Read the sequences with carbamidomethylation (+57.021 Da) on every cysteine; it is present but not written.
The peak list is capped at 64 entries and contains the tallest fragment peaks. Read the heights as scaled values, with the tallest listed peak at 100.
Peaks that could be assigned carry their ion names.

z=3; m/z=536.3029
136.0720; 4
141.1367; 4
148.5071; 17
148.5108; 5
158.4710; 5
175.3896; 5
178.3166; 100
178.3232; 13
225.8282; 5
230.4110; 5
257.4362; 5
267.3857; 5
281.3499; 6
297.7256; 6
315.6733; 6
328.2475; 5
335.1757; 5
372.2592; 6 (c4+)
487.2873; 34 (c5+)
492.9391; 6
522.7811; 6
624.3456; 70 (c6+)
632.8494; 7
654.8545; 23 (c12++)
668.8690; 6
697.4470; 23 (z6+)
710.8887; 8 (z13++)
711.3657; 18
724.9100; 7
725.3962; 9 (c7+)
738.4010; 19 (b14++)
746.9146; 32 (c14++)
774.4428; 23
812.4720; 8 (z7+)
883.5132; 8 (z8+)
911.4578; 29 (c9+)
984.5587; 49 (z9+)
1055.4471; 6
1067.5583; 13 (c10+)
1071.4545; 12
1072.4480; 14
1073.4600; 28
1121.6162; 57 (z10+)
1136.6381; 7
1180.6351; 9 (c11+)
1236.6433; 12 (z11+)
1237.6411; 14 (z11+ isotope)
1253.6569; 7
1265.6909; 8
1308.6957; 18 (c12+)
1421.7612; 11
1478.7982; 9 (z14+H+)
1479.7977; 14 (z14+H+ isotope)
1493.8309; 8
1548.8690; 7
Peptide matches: {"LGALDHTADRLQAIL": "99%"}
Modified residues: none
Theoretical neutral mass: 1605.8839 Da
Precursor mass error: +1.9 ppm
Bond coverage: 11 of 14
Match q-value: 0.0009
Source protein: Angiotensinogen (AGT, P01019)
Position in protein: 139-153
Neutral mass: 1605.887 Da
Order taken from the database: L1-G2, A3-L4, A13-I14

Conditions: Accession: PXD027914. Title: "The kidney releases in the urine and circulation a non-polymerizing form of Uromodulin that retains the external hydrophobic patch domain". Material from Homo sapiens was analysed. Recorded for this sample: method: Orbitrap Fusion Lumos, chymotrypsin digest, EThcD. Digestion protease: chymotrypsin. MS2 fragmentation method: EThcD.